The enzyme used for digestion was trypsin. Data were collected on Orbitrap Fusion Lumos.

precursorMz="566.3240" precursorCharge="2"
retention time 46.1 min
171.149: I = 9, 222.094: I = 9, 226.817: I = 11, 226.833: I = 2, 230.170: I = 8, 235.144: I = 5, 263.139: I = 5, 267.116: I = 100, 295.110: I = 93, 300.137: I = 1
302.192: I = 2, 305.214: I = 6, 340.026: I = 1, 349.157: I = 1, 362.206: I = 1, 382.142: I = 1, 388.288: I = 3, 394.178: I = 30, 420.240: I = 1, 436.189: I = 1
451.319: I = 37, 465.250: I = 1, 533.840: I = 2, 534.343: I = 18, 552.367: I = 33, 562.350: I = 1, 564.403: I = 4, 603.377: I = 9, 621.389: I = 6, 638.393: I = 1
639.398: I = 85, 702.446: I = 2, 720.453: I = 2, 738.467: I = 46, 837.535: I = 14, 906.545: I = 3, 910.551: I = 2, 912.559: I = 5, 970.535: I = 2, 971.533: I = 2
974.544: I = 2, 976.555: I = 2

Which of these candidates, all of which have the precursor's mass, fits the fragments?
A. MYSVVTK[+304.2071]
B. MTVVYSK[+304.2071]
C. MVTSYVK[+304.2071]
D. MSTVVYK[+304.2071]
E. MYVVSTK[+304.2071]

MYVVSTK[+304.2071], choice E.

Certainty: firm
Peak identities:
451.32: y1
552.37: y2
639.40: y3
738.47: y4
837.54: y5
295.11: b2
394.18: b3
621.39: y3-18
720.45: y4-18
267.12: a2
235.14: internal YV-28
263.14: internal YV
362.21: internal YVV
305.21: cleaved tag